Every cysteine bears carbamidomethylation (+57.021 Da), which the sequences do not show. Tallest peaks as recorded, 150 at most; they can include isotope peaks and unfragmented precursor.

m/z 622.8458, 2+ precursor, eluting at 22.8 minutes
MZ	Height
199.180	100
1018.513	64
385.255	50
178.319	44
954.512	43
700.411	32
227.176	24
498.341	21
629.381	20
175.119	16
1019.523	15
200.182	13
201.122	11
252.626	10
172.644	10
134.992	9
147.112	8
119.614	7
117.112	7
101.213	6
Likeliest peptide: LIGNM(+15.99)AMLPIR
Certainty: almost certain
Other contenders: n/a
Calculated mass: 1243.6781 Da
Precursor error: -0.8 ppm
Matched intensity: 78%
Cleavages seen: 6 of 10
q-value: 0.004
Order not shown by the fragments: G3-M5, P9-I10
Assignments: 175.119 -> y1, 199.180 -> a2, 200.182 -> a2 13C, 227.176 -> b2, 385.255 -> y3, 498.341 -> y4, 629.381 -> y5, 700.411 -> y6, 954.512 -> y9-CH4SO, 1018.513 -> y9, 1019.523 -> y9 13C

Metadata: Derived from Xenopus laevis. Experimental condition: material: egg extract replicating chromatin; fraction: band 10. The peptides come from proteins digested with trypsin. Spectrometer: Orbitrap Fusion Lumos.